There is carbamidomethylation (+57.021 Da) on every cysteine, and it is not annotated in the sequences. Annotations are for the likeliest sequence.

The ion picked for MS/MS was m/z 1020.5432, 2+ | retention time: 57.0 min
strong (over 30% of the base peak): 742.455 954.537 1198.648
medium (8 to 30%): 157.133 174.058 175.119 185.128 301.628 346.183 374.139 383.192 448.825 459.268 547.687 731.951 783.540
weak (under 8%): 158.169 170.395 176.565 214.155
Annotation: {"y1 +R": 175.119, "y3 +NG": 346.183, "y4 +I": 459.268, "y7 +GII": 742.455, "y9 +PD": 954.537, "y11 +PF": 1198.648, "b2 +AI": 185.128, "a2": 157.133, "int PDGI": 383.192}
Likeliest peptide: AILDGGSDLPFPDGIIINGR
P(correct): 70%
Not ruled out: AILDGGSDLPFPDGLIINGR 20%
Neutral mass: 2039.072 Da

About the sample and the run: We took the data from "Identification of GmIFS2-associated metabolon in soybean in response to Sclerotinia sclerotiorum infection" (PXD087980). The sample under study is from Glycine max. Experimental condition: strain: Williams 82; material: stem; genotype: GmIFS2-YFP transgenic; treatment: Sclerotinia sclerotiorum infection; extract: anti-GFP co-immunoprecipitation. The digest was prepared with trypsin. Source instrument: Q Exactive.